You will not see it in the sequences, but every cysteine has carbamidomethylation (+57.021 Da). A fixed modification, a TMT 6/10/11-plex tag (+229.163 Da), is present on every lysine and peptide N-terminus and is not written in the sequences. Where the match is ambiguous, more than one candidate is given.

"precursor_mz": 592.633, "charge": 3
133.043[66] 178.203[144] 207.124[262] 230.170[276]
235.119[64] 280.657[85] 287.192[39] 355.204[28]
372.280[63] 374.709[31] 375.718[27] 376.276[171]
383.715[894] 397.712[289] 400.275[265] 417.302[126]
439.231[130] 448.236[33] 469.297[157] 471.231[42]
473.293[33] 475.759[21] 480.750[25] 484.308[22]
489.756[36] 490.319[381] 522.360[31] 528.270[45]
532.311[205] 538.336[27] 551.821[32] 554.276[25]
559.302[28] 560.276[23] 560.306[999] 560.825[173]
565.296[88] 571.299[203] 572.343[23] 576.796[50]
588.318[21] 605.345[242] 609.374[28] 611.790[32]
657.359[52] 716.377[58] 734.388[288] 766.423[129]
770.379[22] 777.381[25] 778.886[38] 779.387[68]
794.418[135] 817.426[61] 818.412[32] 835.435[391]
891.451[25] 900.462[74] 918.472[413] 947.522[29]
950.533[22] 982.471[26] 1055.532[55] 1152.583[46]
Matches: {"GLCPHM[Oxidation]TEDNK": "almost certain, 99%"}
Intensity explained: 67%; Bond coverage: 10 of 10; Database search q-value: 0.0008; Protein match: Protein disulfide-isomerase A3 (Pdia3, P27773); Neutral mass: 1774.877 Da; Termini: one end was not made by the enzyme; Residues the ladder does not order: none
Annotation: 376.276 [y(1)]; 490.319 [y(2)]; 605.345 [y(3)]; 734.388 [y(4)]; 835.435 [y(5)]; 982.471 [y(6)]; 287.192 [b(1)]; 400.275 [b(2)]; 560.306 [b(3)]; 657.359 [b(4)]; 794.418 [b(5)]; 397.712 [b(5)^2]; 471.231 [b(6)^2]; 473.293 [y(2)-NH3]; 588.318 [y(3)-NH3]; 716.377 [y(4)-H2O]; 817.426 [y(5)-H2O]; 818.412 [y(5)-NH3]; 918.472 [y(6)-CH4SO]; 1055.532 [y(7)-CH4SO]; 1152.583 [y(8)-CH4SO]; 372.280 [a(2)]; 532.311 [a(3)]; 766.423 [a(5)]; 571.299 [precursor-CH4SO^3]; 207.124 [int PH-CO]; 235.119 [int PH]; 133.043 [Imm-C(cam)]; 230.170 [whole tag]

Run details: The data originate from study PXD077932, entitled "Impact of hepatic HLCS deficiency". Source organism: Mus musculus. The sample: run type: fraction series; material: liver; genotype: Hlcs floxed; time: 24 h fasted; tmt mix: eGFP-injected control and iCre-injected Hlcs liver knockout; fraction: 14. Protease: trypsin. Fragmentation: HCD; instrument: Orbitrap Fusion Lumos.